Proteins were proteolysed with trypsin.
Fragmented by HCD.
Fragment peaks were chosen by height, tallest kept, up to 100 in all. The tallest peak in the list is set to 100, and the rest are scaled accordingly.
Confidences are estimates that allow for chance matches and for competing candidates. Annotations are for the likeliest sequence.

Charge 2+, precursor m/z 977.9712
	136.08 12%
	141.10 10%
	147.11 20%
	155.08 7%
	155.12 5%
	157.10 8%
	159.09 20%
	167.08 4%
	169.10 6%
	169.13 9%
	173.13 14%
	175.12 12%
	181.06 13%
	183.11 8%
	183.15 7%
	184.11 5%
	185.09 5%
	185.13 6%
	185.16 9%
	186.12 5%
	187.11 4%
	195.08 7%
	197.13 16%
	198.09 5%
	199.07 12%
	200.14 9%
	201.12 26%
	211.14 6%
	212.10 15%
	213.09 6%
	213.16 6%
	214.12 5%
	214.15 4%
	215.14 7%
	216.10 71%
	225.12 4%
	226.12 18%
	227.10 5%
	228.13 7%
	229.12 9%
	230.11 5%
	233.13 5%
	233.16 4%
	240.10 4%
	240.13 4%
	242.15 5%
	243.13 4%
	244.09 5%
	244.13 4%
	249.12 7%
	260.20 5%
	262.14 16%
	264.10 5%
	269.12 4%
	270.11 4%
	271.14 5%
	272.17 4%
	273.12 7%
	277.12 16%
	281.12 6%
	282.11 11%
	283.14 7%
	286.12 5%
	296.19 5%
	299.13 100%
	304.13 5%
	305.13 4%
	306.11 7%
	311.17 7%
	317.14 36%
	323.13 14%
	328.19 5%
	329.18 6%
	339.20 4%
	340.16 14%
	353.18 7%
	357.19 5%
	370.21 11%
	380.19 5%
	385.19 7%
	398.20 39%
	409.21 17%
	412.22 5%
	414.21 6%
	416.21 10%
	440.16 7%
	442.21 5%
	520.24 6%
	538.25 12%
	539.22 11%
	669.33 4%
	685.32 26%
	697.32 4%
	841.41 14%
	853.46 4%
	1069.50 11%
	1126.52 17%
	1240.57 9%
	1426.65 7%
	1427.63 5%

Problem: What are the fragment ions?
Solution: y_1 147.11, internal GP 155.08, internal GV 157.10, W immonium 159.09, internal TV-CO 173.13, internal TV-H2O 183.11, internal VI-CO 185.16, b_2-H2O 198.09, b_2-NH3 199.07, internal TV 201.12, internal QT-H2O 212.10, internal VI 213.16, b_2 216.10, internal QT 230.11, y_2-H2O 244.13, internal FE-CO 249.12, y_2 262.14, internal NGP 269.12, internal FE 277.12, b_3-H2O 299.13, internal QTV-H2O 311.17, b_3 317.14, internal QTV 329.18, internal PMGV 385.19, b_4-H2O 398.20, y_3 409.21, internal IWN 414.21, b_4 416.21, y_4-H2O 520.24, y_4 538.25, y_5 685.32, y_7 841.41, y_9 1069.50, y_10 1126.52, y_11 1240.57, y_12 1426.65

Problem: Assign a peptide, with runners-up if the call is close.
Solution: SQTVIWNGPMGVFEFDK
Est. probability: 99%

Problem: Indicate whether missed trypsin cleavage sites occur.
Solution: No, none.

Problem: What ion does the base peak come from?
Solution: Identity of m/z 299.13: b_3-H2O - the first 3 residues (SQT), charge 1+ after loss of water.

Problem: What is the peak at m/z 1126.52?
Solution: The annotation at m/z 1126.52 is y_10, which stands for the last 10 residues (GPMGVFEFDK), charge 1+.

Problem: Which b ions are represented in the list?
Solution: b2, b3 and b4.